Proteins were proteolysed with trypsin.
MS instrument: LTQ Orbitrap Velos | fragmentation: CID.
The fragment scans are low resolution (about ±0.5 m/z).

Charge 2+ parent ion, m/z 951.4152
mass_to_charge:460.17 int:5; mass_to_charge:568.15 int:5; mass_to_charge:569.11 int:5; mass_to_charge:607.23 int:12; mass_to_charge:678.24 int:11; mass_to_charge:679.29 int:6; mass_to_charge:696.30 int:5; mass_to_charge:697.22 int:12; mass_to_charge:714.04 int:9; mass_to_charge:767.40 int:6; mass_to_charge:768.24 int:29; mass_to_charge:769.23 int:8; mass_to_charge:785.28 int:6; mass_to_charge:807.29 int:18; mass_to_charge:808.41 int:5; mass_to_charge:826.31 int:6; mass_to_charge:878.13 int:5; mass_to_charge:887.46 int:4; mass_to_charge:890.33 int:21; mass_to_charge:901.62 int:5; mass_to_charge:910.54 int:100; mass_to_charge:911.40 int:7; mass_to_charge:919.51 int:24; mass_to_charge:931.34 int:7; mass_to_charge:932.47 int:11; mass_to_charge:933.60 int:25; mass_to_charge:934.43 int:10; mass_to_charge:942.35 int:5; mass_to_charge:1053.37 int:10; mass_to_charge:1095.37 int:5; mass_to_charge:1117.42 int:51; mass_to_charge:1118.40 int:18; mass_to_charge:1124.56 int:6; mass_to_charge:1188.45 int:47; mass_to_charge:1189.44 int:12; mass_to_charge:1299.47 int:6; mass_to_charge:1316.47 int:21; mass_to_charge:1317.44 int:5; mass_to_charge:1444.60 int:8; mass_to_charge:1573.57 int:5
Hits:
  QAEEQQAYM[+15.9949]EAM[+15.9949]ELAK [0.99]
Mods: oxidation on M9 and oxidation on M12
Elemental formula: C78H124N20O31S2
Calculated monoisotopic mass: 1900.8183 Da
Error: -1.3 ppm
Explained intensity: 59%
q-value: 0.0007
Order not shown by the fragments: A2-E3, Y8-M9, E13-K16
Peaks accounted for: 460.17 [y4]; 568.15 [b5-H2O]; 607.23 [y5]; 678.24 [y6]; 679.29 [y6 iso1]; 696.30 [b6-H2O]; 697.22 [b6-NH3]; 714.04 [y12-H2O++ or b6]; 767.40 [b7-H2O]; 768.24 [b7-NH3]; 769.23 [b7-NH3 iso1]; 785.28 [b7]; 807.29 [y7]; 808.41 [y7 iso1]; 887.46 [y15++]; 931.34 [b8-NH3]; 942.35 [prec-H2O++]; 1095.37 [b9]; 1117.42 [y9]; 1118.40 [y9 iso1]; 1188.45 [y10]; 1189.44 [y10 iso1]; 1299.47 [y11-NH3]; 1316.47 [y11]; 1317.44 [y11 iso1]; 1444.60 [y12]; 1573.57 [y13]